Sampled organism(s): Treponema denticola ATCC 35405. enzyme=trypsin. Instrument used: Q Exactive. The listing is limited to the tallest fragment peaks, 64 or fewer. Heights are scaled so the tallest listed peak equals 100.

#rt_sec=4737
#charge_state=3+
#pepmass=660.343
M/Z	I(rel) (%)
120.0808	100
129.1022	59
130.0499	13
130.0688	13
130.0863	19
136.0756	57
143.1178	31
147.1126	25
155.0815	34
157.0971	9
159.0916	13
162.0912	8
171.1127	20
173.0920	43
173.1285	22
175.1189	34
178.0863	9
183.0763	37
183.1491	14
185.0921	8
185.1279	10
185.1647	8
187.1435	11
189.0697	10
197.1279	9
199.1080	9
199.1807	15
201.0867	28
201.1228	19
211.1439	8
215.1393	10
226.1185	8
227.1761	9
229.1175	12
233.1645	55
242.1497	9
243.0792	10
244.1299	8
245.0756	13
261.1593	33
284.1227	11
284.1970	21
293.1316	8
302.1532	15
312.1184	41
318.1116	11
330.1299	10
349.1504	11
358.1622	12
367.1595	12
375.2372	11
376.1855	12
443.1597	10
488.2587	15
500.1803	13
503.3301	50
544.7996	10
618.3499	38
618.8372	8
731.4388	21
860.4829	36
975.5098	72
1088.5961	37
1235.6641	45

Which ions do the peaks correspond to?
y1 (175.1189), y3 (375.2372), y4 (503.3301), y6 (731.4388), y7 (860.4829), y8 (975.5098), y8^2 (488.2587), y9 (1088.5961), y9^2 (544.7996), y10 (1235.6641), b2 (201.0867), b3 (330.1299), b2-H2O (183.0763), b3-H2O (312.1184), b4-H2O (443.1597), b5-H2O (500.1803), a2 (173.0920), int(GI-CO) (143.1178), int(GI) (171.1127), int(IS-CO) (173.1285), int(MG) (189.0697), int(II-CO) (199.1807), int(IS) (201.1228), int(II) (227.1761), int(ID) (229.1175), int(IF-CO) (233.1645), int(DK) (244.1299), int(DE) (245.0756), int(IF) (261.1593), int(GII) (284.1970), int(MGI) (302.1532), int(EMG) (318.1116), int(IDE) (358.1622), int(FID) (376.1855), F immonium (120.0808)

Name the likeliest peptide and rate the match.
{"EAEMGIIFIDEIDKISR": 0.99}

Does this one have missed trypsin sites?
The chain stayed uncut after K14, which makes 1.

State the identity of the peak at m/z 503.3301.
m/z 503.3301 is y4: the last 4 residues (KISR), charge 1+.

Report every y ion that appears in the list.
y1, y3, y4, y6, y7, y8, y9 and y10.

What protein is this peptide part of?
ATP-dependent Clp protease ATP-binding subunit ClpX (clpX, Q73M37), residues 172 to 188.